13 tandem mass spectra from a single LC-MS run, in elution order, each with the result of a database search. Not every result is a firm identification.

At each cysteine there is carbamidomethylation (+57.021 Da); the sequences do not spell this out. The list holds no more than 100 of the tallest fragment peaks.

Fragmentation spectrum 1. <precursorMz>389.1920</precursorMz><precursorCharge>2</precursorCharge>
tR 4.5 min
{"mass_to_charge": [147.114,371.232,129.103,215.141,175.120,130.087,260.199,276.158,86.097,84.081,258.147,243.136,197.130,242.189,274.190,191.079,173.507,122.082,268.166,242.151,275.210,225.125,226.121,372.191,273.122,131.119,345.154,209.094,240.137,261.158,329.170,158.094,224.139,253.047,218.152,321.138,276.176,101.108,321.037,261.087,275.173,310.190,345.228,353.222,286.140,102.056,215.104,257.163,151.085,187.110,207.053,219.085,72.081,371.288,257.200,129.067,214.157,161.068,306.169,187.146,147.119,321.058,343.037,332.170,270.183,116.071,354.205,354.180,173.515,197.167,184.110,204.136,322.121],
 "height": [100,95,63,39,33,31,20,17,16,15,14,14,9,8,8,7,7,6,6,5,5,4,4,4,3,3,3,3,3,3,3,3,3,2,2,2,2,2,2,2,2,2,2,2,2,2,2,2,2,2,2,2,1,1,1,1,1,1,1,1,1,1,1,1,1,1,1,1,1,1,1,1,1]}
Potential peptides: no peptide assigned

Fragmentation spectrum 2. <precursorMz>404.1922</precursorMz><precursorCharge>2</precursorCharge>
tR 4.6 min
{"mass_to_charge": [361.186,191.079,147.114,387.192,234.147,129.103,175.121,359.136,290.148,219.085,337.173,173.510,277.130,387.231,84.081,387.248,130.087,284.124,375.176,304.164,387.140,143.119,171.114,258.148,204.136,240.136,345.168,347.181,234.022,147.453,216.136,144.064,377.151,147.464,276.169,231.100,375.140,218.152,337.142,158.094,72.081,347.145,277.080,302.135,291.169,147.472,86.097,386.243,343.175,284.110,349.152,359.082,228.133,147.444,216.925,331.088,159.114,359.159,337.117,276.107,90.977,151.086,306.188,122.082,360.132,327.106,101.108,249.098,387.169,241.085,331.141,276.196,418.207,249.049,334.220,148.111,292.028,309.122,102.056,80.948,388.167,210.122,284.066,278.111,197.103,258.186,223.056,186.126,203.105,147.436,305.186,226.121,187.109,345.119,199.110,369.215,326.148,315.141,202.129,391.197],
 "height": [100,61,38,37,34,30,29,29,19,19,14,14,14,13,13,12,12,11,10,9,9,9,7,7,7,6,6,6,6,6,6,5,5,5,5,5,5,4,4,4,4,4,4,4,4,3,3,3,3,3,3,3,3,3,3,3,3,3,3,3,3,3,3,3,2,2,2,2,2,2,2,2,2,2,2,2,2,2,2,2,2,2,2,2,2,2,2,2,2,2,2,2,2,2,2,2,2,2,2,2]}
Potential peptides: unassigned

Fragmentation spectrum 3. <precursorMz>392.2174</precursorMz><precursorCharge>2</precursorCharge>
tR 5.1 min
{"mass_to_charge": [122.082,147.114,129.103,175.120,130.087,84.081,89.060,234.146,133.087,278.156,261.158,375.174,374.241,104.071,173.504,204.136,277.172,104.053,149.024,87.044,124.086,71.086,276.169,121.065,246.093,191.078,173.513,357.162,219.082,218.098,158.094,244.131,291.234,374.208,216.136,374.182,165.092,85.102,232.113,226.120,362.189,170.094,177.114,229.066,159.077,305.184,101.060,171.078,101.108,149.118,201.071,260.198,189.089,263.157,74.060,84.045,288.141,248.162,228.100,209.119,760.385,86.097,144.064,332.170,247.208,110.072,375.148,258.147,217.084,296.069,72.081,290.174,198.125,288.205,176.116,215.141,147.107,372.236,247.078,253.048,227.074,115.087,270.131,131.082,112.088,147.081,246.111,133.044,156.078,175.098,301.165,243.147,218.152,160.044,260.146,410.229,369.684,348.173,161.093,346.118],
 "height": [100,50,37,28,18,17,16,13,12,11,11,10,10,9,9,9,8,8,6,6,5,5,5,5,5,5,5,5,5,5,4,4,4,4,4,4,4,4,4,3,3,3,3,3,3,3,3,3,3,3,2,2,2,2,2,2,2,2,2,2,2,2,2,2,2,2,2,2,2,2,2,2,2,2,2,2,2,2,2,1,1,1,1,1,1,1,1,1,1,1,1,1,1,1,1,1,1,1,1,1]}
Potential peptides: unidentified

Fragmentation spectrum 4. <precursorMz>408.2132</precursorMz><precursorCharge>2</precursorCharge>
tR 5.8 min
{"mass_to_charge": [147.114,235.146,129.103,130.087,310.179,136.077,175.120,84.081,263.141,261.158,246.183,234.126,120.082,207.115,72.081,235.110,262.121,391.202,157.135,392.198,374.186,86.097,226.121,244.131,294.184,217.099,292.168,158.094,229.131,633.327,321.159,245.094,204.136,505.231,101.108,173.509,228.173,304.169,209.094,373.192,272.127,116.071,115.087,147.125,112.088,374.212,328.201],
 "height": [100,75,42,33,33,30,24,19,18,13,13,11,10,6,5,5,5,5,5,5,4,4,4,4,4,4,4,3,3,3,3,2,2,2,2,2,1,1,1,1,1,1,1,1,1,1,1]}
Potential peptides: no reliable match

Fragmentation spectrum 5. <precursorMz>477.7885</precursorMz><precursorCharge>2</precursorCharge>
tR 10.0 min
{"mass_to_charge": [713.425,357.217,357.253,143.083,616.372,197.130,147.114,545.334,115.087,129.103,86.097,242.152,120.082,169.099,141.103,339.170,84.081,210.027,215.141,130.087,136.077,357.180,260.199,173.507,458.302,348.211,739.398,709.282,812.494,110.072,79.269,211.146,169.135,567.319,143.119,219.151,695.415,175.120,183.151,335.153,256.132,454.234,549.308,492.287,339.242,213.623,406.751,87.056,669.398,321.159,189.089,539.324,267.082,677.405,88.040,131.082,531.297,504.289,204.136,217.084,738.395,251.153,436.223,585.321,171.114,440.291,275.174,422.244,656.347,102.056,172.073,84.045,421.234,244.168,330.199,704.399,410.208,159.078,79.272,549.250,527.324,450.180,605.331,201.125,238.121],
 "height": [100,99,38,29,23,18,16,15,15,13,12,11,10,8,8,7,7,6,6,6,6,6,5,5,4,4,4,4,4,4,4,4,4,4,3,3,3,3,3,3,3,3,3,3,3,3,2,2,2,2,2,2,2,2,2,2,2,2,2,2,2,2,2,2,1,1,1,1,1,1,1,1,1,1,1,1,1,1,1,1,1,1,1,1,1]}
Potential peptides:
1. IPGAQDIIK (very low, 30%)
Identified fragments:
ion	m/z
imm(Q-NH3)	84.05
imm(K-NH3)	84.08
imm(L/I)	86.10
imm(D)	88.04
y1-H2O	129.10
y1-NH3	130.09
y1	147.11
a2	183.15
b2	211.15
y2	260.20
y5	616.37
y6-H2O	669.40

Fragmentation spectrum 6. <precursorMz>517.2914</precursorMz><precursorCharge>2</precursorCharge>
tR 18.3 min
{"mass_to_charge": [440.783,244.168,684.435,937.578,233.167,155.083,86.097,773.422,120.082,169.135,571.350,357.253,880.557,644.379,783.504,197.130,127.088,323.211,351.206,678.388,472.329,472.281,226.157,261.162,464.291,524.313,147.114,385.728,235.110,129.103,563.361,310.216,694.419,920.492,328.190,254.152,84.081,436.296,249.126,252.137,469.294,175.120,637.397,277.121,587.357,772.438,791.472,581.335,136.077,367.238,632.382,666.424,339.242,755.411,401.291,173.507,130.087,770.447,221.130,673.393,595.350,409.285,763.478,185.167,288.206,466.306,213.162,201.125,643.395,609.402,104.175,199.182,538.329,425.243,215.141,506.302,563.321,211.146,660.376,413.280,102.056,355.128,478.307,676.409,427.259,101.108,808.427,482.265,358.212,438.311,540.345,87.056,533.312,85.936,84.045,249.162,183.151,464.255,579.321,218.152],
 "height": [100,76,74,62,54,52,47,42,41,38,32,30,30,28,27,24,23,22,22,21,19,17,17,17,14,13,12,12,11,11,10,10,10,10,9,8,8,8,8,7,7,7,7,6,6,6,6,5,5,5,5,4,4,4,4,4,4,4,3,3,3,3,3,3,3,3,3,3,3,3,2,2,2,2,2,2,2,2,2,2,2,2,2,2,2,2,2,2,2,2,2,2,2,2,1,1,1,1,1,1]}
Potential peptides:
1. IFEQGQALK (low, 55%)
Identified fragments:
ion	m/z
imm(E-H2O)	84.05
imm(K-NH3)	84.08
imm(L/I)	86.10
imm(K)	101.11
imm(E)	102.06
imm(F)	120.08
y1-H2O	129.10
y1-NH3	130.09
y1	147.11
a2	233.17
b2	261.16
y6	644.38
y7-H2O	755.41
y7	773.42
y8	920.49

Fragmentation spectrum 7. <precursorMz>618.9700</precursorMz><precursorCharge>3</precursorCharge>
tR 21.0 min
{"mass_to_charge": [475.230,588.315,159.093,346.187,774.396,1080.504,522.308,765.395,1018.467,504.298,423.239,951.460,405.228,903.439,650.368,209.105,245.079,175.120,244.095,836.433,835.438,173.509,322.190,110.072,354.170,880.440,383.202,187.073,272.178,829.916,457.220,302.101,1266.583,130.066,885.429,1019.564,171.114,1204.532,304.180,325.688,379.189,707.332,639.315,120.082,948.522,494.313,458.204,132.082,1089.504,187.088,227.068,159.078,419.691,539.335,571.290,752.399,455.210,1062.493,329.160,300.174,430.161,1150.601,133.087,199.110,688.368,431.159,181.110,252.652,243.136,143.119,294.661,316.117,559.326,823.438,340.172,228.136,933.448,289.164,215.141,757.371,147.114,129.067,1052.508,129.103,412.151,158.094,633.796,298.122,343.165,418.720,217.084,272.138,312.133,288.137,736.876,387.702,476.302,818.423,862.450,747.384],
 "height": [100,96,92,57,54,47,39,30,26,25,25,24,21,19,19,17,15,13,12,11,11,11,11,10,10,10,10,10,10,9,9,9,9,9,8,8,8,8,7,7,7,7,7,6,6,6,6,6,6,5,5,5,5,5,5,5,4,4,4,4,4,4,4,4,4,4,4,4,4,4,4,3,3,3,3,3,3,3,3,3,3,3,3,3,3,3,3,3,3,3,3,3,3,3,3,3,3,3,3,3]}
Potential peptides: no peptide assigned

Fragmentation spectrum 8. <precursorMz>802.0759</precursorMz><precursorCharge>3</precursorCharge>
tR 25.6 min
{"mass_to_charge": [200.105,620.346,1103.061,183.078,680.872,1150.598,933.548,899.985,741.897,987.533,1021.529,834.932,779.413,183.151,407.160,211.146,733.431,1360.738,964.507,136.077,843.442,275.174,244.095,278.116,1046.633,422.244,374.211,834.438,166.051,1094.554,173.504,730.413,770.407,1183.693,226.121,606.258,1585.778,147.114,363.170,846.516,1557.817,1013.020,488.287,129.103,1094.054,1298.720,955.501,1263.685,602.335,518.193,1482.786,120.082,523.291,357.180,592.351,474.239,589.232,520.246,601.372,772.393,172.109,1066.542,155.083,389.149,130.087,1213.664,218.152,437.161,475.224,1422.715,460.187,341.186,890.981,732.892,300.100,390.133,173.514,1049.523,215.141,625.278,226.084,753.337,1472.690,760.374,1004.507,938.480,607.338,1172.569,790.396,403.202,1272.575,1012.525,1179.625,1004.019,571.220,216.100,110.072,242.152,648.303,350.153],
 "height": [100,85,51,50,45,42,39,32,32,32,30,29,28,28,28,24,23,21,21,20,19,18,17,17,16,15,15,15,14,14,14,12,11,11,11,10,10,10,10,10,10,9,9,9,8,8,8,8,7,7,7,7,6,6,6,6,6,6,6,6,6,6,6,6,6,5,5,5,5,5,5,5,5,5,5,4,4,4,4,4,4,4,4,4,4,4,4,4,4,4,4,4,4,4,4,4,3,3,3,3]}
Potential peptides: unassigned

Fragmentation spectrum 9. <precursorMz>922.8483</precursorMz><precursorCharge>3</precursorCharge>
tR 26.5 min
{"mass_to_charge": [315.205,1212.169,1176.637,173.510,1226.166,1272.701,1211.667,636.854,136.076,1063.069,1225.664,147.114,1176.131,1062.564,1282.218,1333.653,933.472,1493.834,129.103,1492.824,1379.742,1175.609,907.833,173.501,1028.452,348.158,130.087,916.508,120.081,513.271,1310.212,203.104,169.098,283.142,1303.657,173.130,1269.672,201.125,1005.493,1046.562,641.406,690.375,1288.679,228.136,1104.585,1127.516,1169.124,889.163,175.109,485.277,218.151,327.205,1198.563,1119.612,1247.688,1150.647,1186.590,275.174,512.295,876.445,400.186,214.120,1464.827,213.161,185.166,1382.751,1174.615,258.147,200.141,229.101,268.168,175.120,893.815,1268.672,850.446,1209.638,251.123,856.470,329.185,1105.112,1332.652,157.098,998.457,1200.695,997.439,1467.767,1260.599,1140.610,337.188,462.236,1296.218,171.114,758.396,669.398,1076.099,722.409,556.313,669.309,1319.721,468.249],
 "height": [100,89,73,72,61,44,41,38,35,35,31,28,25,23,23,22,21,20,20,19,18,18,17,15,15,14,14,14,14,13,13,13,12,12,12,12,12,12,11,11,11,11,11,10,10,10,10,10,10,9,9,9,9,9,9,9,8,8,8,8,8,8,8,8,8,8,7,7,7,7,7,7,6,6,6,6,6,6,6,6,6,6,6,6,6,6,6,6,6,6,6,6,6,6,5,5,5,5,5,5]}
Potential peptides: unassigned

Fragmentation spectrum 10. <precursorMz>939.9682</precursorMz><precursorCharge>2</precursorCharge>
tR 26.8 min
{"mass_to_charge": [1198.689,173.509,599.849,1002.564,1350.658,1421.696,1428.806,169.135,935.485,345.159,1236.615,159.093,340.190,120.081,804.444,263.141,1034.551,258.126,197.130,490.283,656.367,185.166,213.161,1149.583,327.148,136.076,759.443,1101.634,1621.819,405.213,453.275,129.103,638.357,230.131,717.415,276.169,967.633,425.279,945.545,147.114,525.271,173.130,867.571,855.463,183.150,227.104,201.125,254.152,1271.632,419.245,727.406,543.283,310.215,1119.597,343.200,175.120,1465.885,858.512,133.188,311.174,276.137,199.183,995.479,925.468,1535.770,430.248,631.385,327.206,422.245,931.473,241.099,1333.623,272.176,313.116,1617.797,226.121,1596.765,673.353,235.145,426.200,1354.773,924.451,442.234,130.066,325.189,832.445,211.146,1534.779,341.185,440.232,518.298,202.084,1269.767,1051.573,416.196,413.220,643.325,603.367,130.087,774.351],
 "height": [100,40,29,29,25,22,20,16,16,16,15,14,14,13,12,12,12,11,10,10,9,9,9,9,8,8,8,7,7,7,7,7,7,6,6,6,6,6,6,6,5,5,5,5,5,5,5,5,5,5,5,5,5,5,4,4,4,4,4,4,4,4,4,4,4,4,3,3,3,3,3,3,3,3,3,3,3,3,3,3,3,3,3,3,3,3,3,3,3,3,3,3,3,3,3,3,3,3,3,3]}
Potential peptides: no peptide assigned

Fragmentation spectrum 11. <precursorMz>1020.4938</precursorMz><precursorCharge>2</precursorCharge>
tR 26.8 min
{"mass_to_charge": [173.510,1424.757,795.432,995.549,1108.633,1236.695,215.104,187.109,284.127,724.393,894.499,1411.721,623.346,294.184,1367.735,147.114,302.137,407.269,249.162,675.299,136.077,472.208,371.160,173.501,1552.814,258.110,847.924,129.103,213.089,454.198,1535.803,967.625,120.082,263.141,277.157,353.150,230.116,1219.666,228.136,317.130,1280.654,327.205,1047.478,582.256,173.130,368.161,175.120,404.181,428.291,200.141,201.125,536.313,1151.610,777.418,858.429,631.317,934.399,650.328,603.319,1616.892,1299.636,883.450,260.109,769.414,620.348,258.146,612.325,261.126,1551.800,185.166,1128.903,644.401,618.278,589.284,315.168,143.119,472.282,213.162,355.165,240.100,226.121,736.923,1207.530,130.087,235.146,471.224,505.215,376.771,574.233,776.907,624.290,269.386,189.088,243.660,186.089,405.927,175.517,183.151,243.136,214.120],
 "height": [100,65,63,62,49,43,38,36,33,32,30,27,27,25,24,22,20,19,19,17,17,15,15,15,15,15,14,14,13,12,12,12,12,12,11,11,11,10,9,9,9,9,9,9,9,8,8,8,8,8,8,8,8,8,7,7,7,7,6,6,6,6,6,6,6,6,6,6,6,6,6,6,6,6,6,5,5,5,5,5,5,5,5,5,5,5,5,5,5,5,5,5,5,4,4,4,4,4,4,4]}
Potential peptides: no confident match

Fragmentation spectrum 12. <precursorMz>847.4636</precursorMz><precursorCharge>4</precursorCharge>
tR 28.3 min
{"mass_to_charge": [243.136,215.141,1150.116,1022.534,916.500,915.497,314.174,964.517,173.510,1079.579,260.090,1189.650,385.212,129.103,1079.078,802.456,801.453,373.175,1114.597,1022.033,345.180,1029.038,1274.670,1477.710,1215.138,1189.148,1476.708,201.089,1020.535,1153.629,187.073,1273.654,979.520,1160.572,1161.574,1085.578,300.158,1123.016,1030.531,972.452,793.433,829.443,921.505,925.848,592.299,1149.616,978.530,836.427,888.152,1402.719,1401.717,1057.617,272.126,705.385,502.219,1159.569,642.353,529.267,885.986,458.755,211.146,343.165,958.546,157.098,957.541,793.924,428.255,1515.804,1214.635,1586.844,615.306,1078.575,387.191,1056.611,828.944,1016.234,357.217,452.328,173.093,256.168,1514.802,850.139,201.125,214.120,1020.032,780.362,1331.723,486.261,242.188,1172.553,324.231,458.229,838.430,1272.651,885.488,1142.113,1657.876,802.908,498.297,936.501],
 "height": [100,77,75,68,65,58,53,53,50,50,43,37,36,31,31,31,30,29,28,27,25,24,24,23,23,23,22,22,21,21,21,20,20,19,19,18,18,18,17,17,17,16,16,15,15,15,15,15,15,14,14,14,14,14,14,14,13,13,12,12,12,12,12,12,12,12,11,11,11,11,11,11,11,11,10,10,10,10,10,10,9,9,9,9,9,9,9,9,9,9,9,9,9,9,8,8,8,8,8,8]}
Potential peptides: unassigned

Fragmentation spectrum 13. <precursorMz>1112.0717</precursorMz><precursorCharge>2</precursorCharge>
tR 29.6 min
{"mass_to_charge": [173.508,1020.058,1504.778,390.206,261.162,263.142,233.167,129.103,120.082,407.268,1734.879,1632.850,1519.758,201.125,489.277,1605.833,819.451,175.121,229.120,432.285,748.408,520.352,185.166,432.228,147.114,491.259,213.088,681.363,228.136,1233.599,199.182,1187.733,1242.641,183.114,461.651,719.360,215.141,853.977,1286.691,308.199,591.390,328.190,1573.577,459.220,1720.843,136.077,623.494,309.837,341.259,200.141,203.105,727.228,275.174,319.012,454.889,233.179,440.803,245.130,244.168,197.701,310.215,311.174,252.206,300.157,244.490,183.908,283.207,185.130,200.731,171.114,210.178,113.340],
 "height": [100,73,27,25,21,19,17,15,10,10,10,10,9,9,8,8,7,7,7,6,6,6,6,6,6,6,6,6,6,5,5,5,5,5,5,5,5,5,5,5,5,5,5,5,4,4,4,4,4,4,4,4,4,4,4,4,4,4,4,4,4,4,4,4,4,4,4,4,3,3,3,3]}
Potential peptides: no confident match

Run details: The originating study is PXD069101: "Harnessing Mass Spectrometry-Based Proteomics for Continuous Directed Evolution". Organism of origin: Saccharomyces cerevisiae. Sample conditions: method: nano C18 LC, Orbitrap Fusion DDA, label-free. Proteolysis: trypsin. Fragmentation used: HCD.